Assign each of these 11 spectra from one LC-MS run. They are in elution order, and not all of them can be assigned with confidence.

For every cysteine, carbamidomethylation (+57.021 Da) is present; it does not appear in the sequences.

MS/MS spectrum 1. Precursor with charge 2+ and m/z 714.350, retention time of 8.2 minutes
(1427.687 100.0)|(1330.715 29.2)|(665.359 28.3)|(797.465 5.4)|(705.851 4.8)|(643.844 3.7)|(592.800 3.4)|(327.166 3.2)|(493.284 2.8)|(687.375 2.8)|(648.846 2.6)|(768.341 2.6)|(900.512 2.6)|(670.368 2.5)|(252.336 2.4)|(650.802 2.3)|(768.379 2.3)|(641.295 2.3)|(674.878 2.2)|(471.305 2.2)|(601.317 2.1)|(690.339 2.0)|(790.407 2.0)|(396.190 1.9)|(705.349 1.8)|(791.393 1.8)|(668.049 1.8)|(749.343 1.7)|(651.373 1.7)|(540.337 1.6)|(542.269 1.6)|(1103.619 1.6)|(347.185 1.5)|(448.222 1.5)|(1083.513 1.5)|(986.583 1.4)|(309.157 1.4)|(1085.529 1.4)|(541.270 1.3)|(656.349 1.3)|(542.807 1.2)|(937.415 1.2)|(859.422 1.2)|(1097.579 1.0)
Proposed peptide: ASSVSTKES(ph)PARK
Probability correct: 0.95
Other contenders: none
Intensity explained: 64%; From protein: Treacle protein (TCOF1, Q13428)
Fragment assignments:
mz,ion
471.305,y4
448.222,y7^2 +KES(ph)
1083.513,y9 +ST
542.269,y9^2
790.407,b8
641.295,b12^2
749.343,y6-18
797.465,y7-98
493.284,y9-98^2
542.807,y10-98^2
327.166,b4-18
859.422,b9-98
665.359,parent-98^2
705.349,parent-18^2
1427.687,parent

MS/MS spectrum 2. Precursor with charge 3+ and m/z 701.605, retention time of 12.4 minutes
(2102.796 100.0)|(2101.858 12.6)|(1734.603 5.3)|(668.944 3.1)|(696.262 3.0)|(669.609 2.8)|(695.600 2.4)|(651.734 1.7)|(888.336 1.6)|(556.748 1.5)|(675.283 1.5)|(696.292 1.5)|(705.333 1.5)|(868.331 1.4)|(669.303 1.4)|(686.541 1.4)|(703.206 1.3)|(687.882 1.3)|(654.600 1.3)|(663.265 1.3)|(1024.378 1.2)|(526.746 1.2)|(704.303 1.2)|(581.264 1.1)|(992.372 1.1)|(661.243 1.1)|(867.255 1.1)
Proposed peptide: RPDPDSDEDEDY(ph)ERER
Probability correct: 0.45
Other contenders: RPDPDS(ph)DEDEDYERER (0.15)
Too few site-determining ions to place the modification firmly.
Fragment assignments for the leading candidate:
mz,ion
1734.603,y13
581.264,b5
651.734,y9-18^2
668.944,parent-98^3
695.600,parent-18^3
2102.796,parent

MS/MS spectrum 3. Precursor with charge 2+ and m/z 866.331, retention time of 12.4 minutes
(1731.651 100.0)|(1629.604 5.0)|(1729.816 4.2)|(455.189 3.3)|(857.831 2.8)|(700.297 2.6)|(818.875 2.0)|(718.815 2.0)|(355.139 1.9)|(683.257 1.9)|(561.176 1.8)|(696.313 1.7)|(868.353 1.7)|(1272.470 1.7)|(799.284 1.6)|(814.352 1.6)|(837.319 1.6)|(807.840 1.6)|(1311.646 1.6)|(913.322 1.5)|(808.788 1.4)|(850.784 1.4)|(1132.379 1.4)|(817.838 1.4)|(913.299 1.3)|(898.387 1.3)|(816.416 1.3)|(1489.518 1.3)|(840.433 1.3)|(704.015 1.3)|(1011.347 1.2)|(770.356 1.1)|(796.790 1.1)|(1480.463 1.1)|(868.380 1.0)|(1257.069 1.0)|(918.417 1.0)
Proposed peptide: SHETGQYS(ph)CPTCPK
Probability correct: 0.25
Other contenders: SHETGQY(ph)SCPTCPK (0.25); SHETGQYSCPT(ph)CPK (0.10)
Too few site-determining ions to place the modification firmly.
Fragment assignments for the leading candidate:
mz,ion
455.189,b4
857.831,parent-17^2
1731.651,parent

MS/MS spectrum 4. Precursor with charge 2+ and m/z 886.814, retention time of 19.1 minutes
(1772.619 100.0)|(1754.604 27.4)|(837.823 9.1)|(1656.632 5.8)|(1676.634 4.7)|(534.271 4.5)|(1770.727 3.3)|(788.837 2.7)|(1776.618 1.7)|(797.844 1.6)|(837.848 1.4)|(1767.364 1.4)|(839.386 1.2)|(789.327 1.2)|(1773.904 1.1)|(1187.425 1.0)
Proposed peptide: ERSDS(ph)GGSSS(ph)EPFDR
Probability correct: 0.10
Other contenders: ERSDS(ph)GGSS(ph)SEPFDR (0.10); ERSDS(ph)GGS(ph)SSEPFDR (0.10); ERSDSGGS(ph)SS(ph)EPFDR (0.05)
Too few site-determining ions to place the modification firmly.
Fragment assignments for the leading candidate:
mz,ion
534.271,y4
1187.425,y11-98
837.823,parent-98^2
1772.619,parent

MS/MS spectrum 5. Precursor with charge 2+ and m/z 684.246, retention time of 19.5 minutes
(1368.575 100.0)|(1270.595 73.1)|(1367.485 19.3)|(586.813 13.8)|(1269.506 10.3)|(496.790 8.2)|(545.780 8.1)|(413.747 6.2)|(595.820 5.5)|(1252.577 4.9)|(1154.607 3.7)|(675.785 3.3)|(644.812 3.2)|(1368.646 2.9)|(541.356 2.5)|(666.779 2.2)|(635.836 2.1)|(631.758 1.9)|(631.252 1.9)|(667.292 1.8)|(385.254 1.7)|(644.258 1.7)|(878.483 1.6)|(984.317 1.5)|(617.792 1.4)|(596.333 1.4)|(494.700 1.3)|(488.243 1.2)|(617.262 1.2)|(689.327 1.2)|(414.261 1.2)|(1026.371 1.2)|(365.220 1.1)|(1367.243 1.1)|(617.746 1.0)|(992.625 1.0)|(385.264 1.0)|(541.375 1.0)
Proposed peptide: SRS(ph)FDY(ph)NYR
Probability correct: 0.30
Other contenders: S(ph)RSFDY(ph)NYR (0.20)
Too few site-determining ions to place the modification firmly.
Fragment assignments for the leading candidate:
mz,ion
1026.371,y7-98
1367.485,parent

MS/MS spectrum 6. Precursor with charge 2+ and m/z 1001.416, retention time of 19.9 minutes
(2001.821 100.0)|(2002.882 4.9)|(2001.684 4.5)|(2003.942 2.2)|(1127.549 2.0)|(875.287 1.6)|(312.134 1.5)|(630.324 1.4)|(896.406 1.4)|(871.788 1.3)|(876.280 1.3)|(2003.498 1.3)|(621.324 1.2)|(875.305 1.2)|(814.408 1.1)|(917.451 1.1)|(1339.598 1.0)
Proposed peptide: SHSPSS(ph)PDPDTPSPVGDSR
Probability correct: 0.55
Other contenders: SHSPS(ph)SPDPDTPSPVGDSR (0.25); SHS(ph)PSSPDPDTPSPVGDSR (0.05)
Too few site-determining ions to place the modification firmly.
From protein: Stromal interaction molecule 1 (STIM1, Q13586)
Fragment assignments for the leading candidate:
mz,ion
630.324,y6
814.408,y8 +PS
1127.549,y11 +PDT
1339.598,y13 +PD
312.134,b3 +SHS
875.287,b8
2001.821,parent

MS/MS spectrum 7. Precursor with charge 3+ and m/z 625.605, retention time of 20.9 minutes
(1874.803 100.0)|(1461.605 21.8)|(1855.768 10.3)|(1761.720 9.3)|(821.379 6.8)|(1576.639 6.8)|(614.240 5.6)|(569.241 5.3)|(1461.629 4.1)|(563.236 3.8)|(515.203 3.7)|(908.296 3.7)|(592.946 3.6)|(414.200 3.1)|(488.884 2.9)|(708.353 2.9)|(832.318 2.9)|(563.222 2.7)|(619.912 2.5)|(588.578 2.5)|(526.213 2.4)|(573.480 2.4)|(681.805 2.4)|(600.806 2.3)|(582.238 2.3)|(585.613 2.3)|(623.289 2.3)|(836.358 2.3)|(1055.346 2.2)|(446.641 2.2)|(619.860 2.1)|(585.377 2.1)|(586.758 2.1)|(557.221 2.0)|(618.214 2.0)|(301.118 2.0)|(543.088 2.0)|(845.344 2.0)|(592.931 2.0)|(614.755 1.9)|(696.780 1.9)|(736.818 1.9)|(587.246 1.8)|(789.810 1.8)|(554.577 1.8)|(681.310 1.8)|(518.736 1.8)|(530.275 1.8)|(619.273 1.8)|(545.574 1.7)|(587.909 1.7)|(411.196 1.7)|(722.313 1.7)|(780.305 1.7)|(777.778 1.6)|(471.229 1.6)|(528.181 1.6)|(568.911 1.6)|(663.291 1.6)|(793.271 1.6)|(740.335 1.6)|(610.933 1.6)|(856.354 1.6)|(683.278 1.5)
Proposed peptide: LNAGYSNTATEWS(ph)QPR
Probability correct: 0.45
Other contenders: LNAGYSNTAT(ph)EWSQPR (0.15)
Too few site-determining ions to place the modification firmly.
Fragment assignments for the leading candidate:
mz,ion
1576.639,y13
1761.720,y15 +NA
587.909,y15^3
821.379,b8
569.241,y9-18^2
780.305,y13-17^2
592.946,parent-98^3
1874.803,parent

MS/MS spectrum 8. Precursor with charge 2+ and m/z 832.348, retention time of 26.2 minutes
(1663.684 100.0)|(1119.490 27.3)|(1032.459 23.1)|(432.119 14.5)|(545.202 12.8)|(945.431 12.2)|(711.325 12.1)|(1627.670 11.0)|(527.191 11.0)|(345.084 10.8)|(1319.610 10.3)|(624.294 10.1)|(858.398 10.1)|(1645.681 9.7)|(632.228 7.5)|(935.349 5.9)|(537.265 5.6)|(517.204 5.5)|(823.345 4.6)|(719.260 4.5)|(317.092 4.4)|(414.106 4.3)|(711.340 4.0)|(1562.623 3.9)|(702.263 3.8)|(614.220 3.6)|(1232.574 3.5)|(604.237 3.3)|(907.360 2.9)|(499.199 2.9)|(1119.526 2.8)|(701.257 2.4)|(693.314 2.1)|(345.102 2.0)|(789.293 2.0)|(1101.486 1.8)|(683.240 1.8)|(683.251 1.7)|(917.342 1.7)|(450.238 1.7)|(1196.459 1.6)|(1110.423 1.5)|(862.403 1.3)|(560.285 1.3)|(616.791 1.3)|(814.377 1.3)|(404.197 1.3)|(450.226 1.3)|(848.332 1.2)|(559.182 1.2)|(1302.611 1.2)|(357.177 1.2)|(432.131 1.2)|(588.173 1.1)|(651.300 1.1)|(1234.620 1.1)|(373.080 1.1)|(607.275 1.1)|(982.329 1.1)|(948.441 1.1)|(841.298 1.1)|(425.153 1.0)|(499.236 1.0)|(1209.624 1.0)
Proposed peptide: TY(ph)SLSSSFSSSSSTR
Probability correct: 0.99
Other contenders: none
Intensity explained: 82%; From protein: Cyclin-T1 (CCNT1, O60563)
Fragment assignments:
mz,ion
450.226,y4
537.265,y5 +S
624.294,y6 +S
711.325,y7 +S
858.398,y8 +F
945.431,y9 +S
1032.459,y10 +S
1119.490,y11 +S
1232.574,y12 +L
616.791,y12^2
1319.610,y13 +S
1562.623,y14 +Y(ph)
345.084,b2 +TY(ph)
432.119,b3 +S
545.202,b4 +L
632.228,b5 +S
719.260,b6 +S
607.275,y6-17
693.314,y7-18
1101.486,y11-18
651.300,y13-18^2
414.106,b3-18
527.191,b4-18
614.220,b5-18
701.257,b6-18
935.349,b8-18
1196.459,b11-18
317.092,a2
517.204,a4
604.237,a5
823.345,parent-18^2
1663.684,parent

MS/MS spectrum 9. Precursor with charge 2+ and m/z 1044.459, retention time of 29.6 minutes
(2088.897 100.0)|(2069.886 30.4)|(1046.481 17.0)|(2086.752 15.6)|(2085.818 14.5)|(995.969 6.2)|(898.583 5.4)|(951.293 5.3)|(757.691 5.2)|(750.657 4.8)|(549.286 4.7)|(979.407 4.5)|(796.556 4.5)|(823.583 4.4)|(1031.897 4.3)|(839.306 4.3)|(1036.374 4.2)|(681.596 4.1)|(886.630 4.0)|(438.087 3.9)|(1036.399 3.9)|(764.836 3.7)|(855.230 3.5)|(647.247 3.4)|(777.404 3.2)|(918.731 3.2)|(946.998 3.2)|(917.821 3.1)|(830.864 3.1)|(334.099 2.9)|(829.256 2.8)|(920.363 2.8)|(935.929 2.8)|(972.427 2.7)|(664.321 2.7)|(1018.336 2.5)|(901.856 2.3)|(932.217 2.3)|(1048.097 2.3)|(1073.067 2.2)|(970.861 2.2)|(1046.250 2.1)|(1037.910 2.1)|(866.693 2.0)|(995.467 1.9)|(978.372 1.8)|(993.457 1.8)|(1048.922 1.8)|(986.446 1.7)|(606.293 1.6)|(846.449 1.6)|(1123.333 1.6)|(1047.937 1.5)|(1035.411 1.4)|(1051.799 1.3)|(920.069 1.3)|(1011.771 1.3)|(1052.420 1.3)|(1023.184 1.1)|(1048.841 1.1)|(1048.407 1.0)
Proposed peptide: SGRS(ph)PTGNT(ph)PPVIDSVSEK
Probability correct: 0.55
Other contenders: S(ph)GRSPTGNT(ph)PPVIDSVSEK (0.20); SGRSPT(ph)GNT(ph)PPVIDSVSEK (0.10)
Too few site-determining ions to place the modification firmly.
From protein: Adenomatous polyposis coli protein (APC, P25054)
Fragment assignments for the leading candidate:
mz,ion
549.286,y5
664.321,y6 +D
777.404,y7 +I
972.427,y17^2
1018.336,b9
920.363,b9-98
647.247,b12-18^2
764.836,b15-98^2
995.467,parent-98^2

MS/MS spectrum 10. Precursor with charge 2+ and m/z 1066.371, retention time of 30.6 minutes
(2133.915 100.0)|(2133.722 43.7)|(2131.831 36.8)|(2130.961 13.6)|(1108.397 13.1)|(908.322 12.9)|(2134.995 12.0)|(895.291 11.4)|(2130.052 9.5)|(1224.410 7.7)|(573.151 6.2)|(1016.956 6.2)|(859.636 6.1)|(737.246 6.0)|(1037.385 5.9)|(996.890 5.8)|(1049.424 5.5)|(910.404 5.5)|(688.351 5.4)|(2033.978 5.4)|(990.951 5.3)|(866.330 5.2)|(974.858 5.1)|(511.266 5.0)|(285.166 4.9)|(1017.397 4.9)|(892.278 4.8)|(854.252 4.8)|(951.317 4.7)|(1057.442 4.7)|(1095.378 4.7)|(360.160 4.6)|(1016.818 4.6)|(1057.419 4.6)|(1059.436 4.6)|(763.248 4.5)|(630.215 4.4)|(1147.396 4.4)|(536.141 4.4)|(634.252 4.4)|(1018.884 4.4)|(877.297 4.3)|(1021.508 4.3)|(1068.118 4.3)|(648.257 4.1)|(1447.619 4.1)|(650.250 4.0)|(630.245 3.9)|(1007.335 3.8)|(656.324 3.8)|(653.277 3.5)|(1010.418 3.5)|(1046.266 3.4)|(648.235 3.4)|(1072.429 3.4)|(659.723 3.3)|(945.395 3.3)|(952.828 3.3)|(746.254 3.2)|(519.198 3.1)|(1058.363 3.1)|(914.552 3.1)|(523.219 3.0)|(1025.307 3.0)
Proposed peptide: VMEYEY(ph)EAEMEETY(ph)R
Probability correct: 0.70
Other contenders: VMEYEY(ph)EAEMEET(ph)YR (0.25)
Too few site-determining ions to place the modification firmly.
From protein: YLP motif-containing protein 1 (YLPM1, P49750)
Fragment assignments for the leading candidate:
mz,ion
519.198,y3 +TY(ph)R
648.235,y4 +E
908.322,y6 +ME
1037.385,y7 +E
1108.397,y8 +A
951.317,y13^2
1016.818,y14^2 +M
360.160,b3 +VME
523.219,b4 +Y
895.291,b6 +EY(ph)
1095.378,b8 +EA
1224.410,b9 +E
634.252,b5-18
877.297,b6-18
1017.397,parent-98^2

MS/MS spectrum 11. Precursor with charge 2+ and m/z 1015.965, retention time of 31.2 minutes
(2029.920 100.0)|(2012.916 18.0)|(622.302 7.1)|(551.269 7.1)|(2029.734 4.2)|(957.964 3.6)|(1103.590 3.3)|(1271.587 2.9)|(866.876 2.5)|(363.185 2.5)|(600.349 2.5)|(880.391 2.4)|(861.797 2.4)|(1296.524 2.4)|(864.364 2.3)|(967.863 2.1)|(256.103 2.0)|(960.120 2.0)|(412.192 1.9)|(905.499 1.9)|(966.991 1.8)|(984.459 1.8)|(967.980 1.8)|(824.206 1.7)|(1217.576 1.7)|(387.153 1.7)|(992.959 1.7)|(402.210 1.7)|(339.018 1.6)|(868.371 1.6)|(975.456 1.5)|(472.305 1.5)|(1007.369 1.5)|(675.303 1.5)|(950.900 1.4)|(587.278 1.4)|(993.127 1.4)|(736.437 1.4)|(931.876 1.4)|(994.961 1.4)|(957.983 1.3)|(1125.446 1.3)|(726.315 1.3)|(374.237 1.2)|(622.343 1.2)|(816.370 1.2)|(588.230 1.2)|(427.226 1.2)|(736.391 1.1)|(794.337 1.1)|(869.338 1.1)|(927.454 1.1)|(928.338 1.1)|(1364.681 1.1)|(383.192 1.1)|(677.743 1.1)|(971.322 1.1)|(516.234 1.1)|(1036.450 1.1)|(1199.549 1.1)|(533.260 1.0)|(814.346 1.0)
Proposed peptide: VTAEADSSS(ph)PTGILATSESK
Probability correct: 0.50
Other contenders: VTAEADSS(ph)SPTGILATSESK (0.15); VTAEADS(ph)SSPTGILATSESK (0.15)
Too few site-determining ions to place the modification firmly.
From protein: Shootin-1 (SHTN1, A0MZ66)
Fragment assignments for the leading candidate:
mz,ion
363.185,y3 +ESK
551.269,y5 +TS
622.302,y6 +A
905.499,y9 +GIL
1103.590,y11 +PT
880.391,y17^2
587.278,b6
928.338,b9 +SSS(ph)
1296.524,b13
533.260,y5-18
383.192,b4-18
1007.369,b10-18
966.991,parent-98^2

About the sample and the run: Source species: Homo sapiens. Sample details: strain: HEK293T; material: cell lysate; extract: TiO2 phosphopeptide enrichment. Proteins were subjected to digestion with trypsin.